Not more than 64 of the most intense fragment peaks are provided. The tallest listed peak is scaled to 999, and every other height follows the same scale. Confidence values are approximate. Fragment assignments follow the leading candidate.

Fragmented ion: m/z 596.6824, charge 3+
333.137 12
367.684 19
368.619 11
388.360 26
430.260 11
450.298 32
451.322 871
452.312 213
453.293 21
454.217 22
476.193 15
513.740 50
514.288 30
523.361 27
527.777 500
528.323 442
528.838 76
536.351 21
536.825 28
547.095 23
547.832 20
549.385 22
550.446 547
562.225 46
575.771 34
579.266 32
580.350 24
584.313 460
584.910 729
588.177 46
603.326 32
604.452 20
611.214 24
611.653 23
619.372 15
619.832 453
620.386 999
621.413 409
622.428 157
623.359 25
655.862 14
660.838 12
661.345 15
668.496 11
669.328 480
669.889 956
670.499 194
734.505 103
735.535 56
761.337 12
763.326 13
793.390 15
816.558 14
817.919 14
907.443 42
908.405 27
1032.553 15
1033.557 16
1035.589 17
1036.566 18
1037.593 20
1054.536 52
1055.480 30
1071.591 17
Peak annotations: y1 451.322, y3 621.413, y4 734.505, b5 793.390, b6 907.443, b7 1054.536, y7-NH3 1035.589
Candidates:
1. [TMTpro]-GNPYGNFLAVK[TMTpro]	99%
Mods: a TMTpro tag on the N-terminus and a TMTpro tag on K11
Chemical formula: C71[13C]14H132N16[15N]4O21
Calculated monoisotopic mass: 1787.0227 Da
Precursor error: +1.5 ppm
Share of listed intensity explained: 17%
Bonds covered: 5 of 10
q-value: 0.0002
Protein match: Lipoprotein (KY5_1344c, A0A291Q426)
Observed mass: 1787.025 Da

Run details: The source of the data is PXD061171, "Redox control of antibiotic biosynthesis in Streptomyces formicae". Sample organism: Streptomyces formicae. Sample conditions: material: whole-cell biomass; medium: SFM agar; time: 5 days growth. The digest was prepared with trypsin. Note that the data were acquired on Orbitrap Eclipse with CID fragmentation.